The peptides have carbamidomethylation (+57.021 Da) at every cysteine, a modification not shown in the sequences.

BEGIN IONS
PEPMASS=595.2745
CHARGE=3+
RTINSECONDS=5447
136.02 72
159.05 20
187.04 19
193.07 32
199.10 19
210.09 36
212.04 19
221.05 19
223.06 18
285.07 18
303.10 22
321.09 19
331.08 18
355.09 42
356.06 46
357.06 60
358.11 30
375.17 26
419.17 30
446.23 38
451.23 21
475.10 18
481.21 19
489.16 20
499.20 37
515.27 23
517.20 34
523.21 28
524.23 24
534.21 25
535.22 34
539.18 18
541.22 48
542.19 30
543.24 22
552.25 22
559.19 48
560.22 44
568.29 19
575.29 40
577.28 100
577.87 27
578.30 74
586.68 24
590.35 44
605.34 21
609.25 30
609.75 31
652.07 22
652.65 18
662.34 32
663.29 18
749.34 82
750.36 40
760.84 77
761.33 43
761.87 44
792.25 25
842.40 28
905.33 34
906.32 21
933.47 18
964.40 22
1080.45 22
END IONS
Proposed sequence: [+43.0058]-GYGFVHFETQEAAER
Match probability: 0.75
Neutral mass: 1782.802 Da
Identified fragments: [(136.02, "Y immonium"), (303.10, "b3-H2O"), (321.09, "b3"), (375.17, "y3"), (446.23, "y4"), (541.22, "b9++ or y9++"), (575.29, "y5"), (605.34, "b10++"), (609.75, "y10++"), (760.84, "y13++"), (842.40, "y14++"), (933.47, "y8"), (1080.45, "y9")]

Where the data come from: Material from Homo sapiens was analysed. Digested with trypsin. The spectra come from Orbitrap Fusion Lumos, and fragmentation was by HCD. Fragment tolerance: 0.5 m/z.